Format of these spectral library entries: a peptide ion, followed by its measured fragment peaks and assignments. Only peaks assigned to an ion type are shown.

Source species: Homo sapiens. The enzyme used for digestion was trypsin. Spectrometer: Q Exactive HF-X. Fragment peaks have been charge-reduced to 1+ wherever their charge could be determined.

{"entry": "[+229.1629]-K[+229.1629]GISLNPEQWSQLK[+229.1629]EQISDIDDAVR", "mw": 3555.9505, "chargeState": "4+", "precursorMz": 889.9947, "mz": [101.071, 102.055, 143.118, 158.093, 159.092, 171.113, 175.120, 199.108, 227.103, 230.171, 257.162, 345.226, 355.162, 460.253, 575.280, 587.430, 644.452, 688.365, 729.541, 757.536, 816.574, 826.558, 844.569, 929.658, 957.653, 1003.507, 1043.701, 1071.697, 1168.748, 1260.609, 1269.798, 1280.767, 1297.792, 1397.855, 1408.828, 1425.852, 1611.932, 1617.866, 1698.966, 1730.956, 1841.993, 1859.015, 1946.047, 2243.164, 2469.262], "intensity": [5, 3, 3, 3, 8, 3, 24, 5, 8, 34, 3, 33, 12, 24, 3, 6, 8, 16, 19, 17, 10, 3, 39, 25, 24, 6, 15, 100, 5, 6, 8, 4, 28, 5, 3, 23, 3, 8, 3, 7, 3, 6, 17, 8, 3], "ion": ["immonium Q", "immonium E", "GI-CO internal", "y1-NH3", "immonium W", "GI internal", "y1", "PE-CO internal", "PE internal", "cleaved tag", "y2-NH3", "y3", "PEQ internal", "y4", "y5", "b1", "b2", "y6", "a3", "b3", "a4", "b4-H2O", "b4", "a5", "b5", "y9", "a6", "b6", "b7", "y11", "a8", "b8-NH3", "b8", "a9", "b9-NH3", "b9", "b10", "y12", "b11", "y13", "y14-NH3", "y14", "y15", "y17-NH3", "y19-NH3"]}
ID confidence: very high, 99%